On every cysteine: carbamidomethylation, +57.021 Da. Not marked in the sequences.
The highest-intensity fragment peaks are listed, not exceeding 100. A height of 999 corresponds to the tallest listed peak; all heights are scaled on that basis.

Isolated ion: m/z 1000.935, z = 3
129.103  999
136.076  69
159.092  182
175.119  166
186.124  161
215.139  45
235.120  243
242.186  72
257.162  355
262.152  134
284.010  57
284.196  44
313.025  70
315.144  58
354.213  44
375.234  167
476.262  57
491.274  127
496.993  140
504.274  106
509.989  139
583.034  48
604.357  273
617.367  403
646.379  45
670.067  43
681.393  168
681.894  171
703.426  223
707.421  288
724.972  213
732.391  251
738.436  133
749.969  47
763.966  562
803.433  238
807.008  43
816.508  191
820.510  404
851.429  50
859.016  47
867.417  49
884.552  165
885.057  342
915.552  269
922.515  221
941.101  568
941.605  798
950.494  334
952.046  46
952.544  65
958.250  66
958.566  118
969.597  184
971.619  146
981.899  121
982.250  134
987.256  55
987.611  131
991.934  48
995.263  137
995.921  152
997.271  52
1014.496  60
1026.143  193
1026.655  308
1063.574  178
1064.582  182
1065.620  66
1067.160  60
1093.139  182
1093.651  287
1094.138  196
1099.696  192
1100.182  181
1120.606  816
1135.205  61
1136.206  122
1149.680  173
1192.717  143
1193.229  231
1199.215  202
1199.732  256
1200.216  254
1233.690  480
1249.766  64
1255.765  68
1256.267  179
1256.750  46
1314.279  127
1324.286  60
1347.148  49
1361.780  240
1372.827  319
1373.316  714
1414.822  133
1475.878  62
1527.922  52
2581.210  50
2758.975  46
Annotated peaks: 175.12 = y1; 262.15 = y2; 375.23 = y3; 504.27 = y4; 617.37 = y5; 732.39 = y6; 803.43 = y7; 950.49 = y8; 1063.57 = y9; 1120.61 = y10; 1233.69 = y11; 1361.78 = y12; 681.39 = y12(2+); 1093.14 = y19(2+); 1149.68 = y20(2+); 1199.22 = y21(2+); 1255.77 = y22(2+); 1324.29 = y23(2+); 1372.83 = y24(2+); 915.55 = y24(3+); 958.25 = y25(3+); 257.16 = b3; 354.21 = b4; 491.27 = b5; 604.36 = b6; 703.43 = b7; 816.51 = b8; 1099.70 = b11; 707.42 = b13(2+); 763.97 = b14(2+); 820.51 = b15(2+); 884.55 = b16(2+); 941.10 = b17(2+); 969.60 = b18(2+); 1026.14 = b19(2+); 1135.21 = b21(2+); 1192.72 = b22(2+); 995.26 = prec-17(3+); 186.12 = int. GK; 235.12 = int. PH; 242.19 = int. IK; 284.20 = int. LGL; 315.14 = int. WQ; 159.09 = immonium W; 681.89 = y12(2+) isotope; 885.06 = b16(2+) isotope; 941.61 = b17(2+) isotope; 1064.58 = y9 isotope; 1193.23 = b22(2+) isotope; 1256.27 = y22(2+) isotope
Candidate: AGKPHLVLGLLWQIIKIGLFADIELSR (confidence 99%)
Modified residues: none

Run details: The sample material stems from Homo sapiens. Digestion protease: trypsin. Fragmentation used: HCD.